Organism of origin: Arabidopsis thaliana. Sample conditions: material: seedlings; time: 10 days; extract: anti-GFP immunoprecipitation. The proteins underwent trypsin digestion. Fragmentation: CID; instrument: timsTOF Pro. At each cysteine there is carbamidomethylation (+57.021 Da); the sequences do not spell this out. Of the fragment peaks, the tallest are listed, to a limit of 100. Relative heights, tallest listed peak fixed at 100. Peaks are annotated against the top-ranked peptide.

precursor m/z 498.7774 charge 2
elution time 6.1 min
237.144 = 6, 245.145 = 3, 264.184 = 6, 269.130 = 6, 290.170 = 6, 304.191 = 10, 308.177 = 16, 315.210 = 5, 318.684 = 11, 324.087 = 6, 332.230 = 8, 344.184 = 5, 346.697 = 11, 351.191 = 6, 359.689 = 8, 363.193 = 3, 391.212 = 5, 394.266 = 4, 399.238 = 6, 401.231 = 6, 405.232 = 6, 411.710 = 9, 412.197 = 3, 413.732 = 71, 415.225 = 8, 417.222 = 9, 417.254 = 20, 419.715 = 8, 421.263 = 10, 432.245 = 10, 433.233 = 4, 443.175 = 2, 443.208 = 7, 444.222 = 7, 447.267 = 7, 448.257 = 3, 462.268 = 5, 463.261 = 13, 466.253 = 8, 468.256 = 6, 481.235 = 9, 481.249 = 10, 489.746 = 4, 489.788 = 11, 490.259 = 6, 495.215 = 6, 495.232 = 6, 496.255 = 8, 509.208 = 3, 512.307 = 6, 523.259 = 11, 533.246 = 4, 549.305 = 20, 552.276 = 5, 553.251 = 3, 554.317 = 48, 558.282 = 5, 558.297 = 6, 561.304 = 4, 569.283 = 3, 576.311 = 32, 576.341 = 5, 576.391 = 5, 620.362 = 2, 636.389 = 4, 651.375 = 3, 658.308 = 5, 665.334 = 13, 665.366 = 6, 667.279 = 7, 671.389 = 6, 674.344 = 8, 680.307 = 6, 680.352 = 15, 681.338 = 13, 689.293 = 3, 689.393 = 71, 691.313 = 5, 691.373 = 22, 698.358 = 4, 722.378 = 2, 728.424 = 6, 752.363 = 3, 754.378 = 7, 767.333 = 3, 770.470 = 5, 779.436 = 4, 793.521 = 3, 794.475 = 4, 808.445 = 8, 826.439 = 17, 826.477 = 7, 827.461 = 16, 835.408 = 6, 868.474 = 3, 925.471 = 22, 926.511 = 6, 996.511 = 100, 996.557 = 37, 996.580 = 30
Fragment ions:
  332.230 y(3)+
  447.267 y(4)+
  576.311 y(5)+
  689.393 y(6)+
  826.439 y(7)+
  413.732 y(7)++
  463.261 y(8)++
  308.177 b(3)+
  421.263 b(4)+
  665.334 b(6)+
  315.210 y(3)-NH3+
  558.282 y(5)-H2O+
  671.389 y(6)-H2O+
  808.445 y(7)-H2O+
  290.170 b(3)-H2O+
  417.222 b(8)-NH3++
  490.259 precursor-NH3++
  996.557 precursor+
Assignment: AVHLEDGKK (0.98)
Molecular formula: C43H73N13O14 | Calculated mass: 995.5400 Da | Precursor error: +0.3 ppm | Explained intensity: 32% | Bonds covered: 6 of 8 | Observed mass: 995.540 Da